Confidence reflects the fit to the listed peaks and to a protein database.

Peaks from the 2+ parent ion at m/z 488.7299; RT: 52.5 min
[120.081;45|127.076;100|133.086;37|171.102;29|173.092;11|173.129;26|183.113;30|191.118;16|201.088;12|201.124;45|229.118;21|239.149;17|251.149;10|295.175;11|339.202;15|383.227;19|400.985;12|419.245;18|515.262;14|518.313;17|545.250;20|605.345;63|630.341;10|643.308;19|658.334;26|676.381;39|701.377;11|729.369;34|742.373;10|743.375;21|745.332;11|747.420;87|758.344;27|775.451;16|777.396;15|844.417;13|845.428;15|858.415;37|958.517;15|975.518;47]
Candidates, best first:
1. FADGAPHYV (high, 90%)
Calculated monoisotopic mass: 975.4450 Da
Explained intensity: 12%
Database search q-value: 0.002
Protein match: Laminin subunit alpha-5 (LAMA5, O15230)
Organism: Homo sapiens
Precursor neutral mass: 975.445 Da
Stretches of unproven order: F1-A2, G4-A5, P6-V9
Peak annotations:
120.081,imm(F)
758.344,y7
643.308,y6
191.118,a2
515.262,y4

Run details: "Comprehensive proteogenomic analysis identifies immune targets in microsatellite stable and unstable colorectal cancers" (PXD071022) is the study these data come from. The sample was obtained from Homo sapiens. Sample details: material: primary tumor tissue (colon); clinical group: colorectal adenocarcinoma; extract: HLA class I peptides (W6/32 immunoprecipitation). The workflow contained no protease digestion step. Acquisition was done on Orbitrap Ascend.